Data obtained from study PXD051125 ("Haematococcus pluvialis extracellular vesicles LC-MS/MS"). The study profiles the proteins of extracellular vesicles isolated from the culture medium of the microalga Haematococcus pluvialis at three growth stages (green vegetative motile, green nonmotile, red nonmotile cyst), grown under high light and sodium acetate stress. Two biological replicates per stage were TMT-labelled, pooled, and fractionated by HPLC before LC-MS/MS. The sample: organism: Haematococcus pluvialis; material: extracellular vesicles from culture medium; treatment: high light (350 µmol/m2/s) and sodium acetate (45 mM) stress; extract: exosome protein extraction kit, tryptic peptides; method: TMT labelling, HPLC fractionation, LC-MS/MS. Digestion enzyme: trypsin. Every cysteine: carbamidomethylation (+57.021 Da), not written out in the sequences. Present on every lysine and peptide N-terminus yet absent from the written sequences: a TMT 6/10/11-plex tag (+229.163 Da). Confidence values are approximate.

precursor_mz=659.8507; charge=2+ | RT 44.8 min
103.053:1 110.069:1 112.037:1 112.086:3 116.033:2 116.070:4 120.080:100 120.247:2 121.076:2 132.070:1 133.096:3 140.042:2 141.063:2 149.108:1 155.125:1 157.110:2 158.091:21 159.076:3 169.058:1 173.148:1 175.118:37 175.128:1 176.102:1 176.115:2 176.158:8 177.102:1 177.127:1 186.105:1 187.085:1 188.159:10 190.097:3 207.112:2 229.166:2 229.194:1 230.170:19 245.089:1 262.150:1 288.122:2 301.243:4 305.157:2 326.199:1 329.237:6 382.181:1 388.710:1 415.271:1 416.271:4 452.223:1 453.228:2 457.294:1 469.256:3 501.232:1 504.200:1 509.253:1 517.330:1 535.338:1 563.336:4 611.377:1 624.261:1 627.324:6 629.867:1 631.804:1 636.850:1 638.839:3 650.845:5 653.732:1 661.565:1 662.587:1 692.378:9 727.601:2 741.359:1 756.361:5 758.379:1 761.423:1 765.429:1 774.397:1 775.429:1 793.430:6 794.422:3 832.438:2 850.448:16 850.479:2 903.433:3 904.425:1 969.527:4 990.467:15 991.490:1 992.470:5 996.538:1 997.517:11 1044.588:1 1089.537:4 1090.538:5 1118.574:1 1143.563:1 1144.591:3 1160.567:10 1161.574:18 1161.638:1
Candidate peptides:
1) VSFETGFFR, 0.99
Mods: only the fixed ones | Precursor error: -3.9 ppm | Bond coverage: 8 of 8 | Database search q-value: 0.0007 | Neutral mass: 1317.687 Da | Order taken from the database: none
Marked peaks: {"imm(R-NH3)": 112.086, "imm(F)": 120.080, "y1-NH3": 158.091, "TG internal": 159.076, "y1": 175.118, "whole tag": 230.170, "a1": 301.243, "y2-NH3": 305.157, "b1": 329.237, "b2": 416.271, "y7++": 452.223, "y3": 469.256, "y4-NH3": 509.253, "a3": 535.338, "b3": 563.336, "y5": 627.324, "p-H2O++": 650.845, "b4": 692.378, "y6": 756.361, "a5": 765.429, "b5": 793.430, "b6-H2O": 832.438, "b6": 850.448, "y7": 903.433, "a7": 969.527, "y8": 990.467, "b7": 997.517, "b8": 1144.591}